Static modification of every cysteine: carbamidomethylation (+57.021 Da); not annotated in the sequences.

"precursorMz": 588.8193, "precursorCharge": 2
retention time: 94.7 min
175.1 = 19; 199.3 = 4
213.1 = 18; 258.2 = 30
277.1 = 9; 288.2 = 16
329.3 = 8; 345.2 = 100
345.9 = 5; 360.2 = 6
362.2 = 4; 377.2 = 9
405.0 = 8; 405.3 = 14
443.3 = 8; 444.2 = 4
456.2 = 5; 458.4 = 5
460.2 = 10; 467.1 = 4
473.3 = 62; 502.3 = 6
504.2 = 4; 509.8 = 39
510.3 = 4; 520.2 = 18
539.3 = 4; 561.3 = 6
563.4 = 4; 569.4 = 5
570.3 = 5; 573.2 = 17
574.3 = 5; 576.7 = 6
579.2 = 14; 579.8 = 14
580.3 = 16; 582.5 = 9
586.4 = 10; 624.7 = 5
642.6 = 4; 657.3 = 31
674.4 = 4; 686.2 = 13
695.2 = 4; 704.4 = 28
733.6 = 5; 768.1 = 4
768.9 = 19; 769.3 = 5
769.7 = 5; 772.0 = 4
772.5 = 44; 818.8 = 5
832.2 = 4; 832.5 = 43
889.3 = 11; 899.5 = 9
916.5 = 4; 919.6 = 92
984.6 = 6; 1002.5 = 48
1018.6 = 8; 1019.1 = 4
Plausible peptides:
#1 SAVFDALQGLR [0.99]
PTMs: none; Chemical formula: C52H85N15O16; Precursor mass error: -4.9 ppm; Share of listed intensity explained: 74%; Backbone bonds with an ion: 9 of 10; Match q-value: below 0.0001; Source protein: NADP-dependent oxidoreductase domain-containing protein (AB1Y20_007593, A0AB34IVF3); Location: 302-312; Observed mass: 1175.624 Da; Order not shown by the fragments: S1-A2
Peak annotations:
175.1	y1
258.2	b3
288.2	y2
329.3	y6^2
345.2	y3
377.2	a4
405.3	b4
456.2	y4-NH3
460.2	y8^2
473.3	y4
502.3	b5-H2O
509.8	y9^2
520.2	b5
569.4	y5-NH3
573.2	b6-H2O
574.3	b6-H2O+i
579.8	p-H2O^2
586.4	y5
657.3	y6
704.4	b7
772.5	y7
832.5	b8
889.3	b9
919.6	y8
984.6	b10-H2O
1002.5	b10
1018.6	y9

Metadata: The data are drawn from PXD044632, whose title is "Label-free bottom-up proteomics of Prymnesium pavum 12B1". The sample originates from Prymnesium parvum. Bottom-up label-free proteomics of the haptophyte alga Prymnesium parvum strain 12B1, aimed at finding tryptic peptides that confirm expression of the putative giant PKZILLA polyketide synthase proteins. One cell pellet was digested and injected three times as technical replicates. Experimental condition: strain: 12B1; material: lyophilized cell pellet; extract: tryptic peptides (urea/SDS lysate). The digestion used trypsin. Peptides were fragmented with CID and the spectra were recorded on Orbitrap Fusion. Fragment masses are of low resolution, good to about 0.5 m/z.